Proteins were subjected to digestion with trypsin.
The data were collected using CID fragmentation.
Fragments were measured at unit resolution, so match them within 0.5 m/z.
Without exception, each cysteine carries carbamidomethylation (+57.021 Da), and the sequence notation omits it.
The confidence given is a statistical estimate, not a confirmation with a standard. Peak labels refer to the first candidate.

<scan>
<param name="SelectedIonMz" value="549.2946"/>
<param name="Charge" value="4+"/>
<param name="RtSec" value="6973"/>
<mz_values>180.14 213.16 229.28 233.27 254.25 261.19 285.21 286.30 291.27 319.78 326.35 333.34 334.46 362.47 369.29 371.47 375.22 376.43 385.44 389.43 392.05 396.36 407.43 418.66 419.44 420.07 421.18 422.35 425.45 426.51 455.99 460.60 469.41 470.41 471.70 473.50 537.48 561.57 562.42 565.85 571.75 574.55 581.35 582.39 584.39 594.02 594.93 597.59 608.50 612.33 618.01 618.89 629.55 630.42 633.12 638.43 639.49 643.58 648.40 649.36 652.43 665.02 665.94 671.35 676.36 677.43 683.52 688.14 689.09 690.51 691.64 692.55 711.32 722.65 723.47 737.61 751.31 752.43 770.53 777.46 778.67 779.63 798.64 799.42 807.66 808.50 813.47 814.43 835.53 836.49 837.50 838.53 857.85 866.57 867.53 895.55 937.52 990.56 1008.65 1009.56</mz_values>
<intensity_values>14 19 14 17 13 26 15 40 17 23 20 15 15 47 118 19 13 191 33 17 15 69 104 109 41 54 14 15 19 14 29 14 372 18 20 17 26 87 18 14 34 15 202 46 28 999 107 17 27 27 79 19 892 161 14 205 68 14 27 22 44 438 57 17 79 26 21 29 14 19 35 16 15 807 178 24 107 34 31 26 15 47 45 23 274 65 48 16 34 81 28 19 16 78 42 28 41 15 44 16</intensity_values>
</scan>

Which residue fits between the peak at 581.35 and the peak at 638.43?
Observed 57.08, residue mass 57.02, matched to glycine (G).

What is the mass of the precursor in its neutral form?
Mass (neutral) 2193.149 Da, computed as (m/z − 1.00728) × 4.

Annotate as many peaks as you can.
y5+ 676.36, y6+ +H 813.47, y6++ 407.43, y9++ +ILM(ox) 594.02, y10++ +A 629.55, y11++ +A 665.02, y12++ +D 722.65, y14++ +GL 807.66, b3+ +RPD 369.29, b5+ +IV 581.35, b6+ +G 638.43, b7++ +L 376.43, b8+ +D 866.57, b9+ +A 937.52, b9++ 469.41, b10+ +A 1008.65, b11++ +I 561.57, b12++ +L 618.01, b5+ 13C 582.39, b6+ 13C 639.49, y5+ 13C 677.43, y6+ 13C 814.43, b8+ 13C 867.53, b10+ 13C 1009.56

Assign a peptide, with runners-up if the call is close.
RPDIVGLDAAILM(ox)HPM(ox)VWK (confident, 99%)